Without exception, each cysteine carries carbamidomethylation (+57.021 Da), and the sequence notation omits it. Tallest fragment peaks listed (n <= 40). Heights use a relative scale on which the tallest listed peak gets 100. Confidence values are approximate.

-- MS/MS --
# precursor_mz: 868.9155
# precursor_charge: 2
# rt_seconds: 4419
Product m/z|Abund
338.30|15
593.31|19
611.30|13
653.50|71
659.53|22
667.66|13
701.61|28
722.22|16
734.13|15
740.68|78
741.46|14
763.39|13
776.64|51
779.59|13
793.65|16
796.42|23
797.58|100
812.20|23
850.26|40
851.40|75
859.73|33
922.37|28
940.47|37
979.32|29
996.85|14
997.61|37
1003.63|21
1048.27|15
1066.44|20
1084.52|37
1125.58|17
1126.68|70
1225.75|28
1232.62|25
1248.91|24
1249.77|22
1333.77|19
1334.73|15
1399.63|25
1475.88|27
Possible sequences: {"TCSYVEEAGSPLVYR(+6.02)": "high, 99%"}
Mods: a heavy SILAC label on R15
Formula: C69[13C]6H115N19O26S
Precursor error: -1.0 ppm
Matched intensity: 57%
Cleavages seen: 7 of 14
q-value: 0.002
Protein's organism: Saccharomyces cerevisiae
Assigned peaks:
593.31: b5-H2O+
611.30: b5+
653.50: y5+
740.68: y6+
779.59: y7-H2O+
797.58: y7+
851.40: b7-H2O+
859.73: p-H2O++
922.37: b8-H2O+
940.47: b8+
997.61: y9+
1066.44: b10-H2O+
1084.52: b10+
1126.68: y10+
1225.75: y11+
1475.88: y13+

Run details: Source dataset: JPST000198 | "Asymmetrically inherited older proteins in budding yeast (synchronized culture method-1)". Origin (species): Saccharomyces cerevisiae. Recorded for this sample: material: mother cells; treatment: alpha-factor synchronization; time: one cell cycle after G1 release; fraction: fraction 4. Protease used: trypsin. The mass spectrometer used for acquisition was LTQ Orbitrap. Fragment tolerance: 0.5 m/z.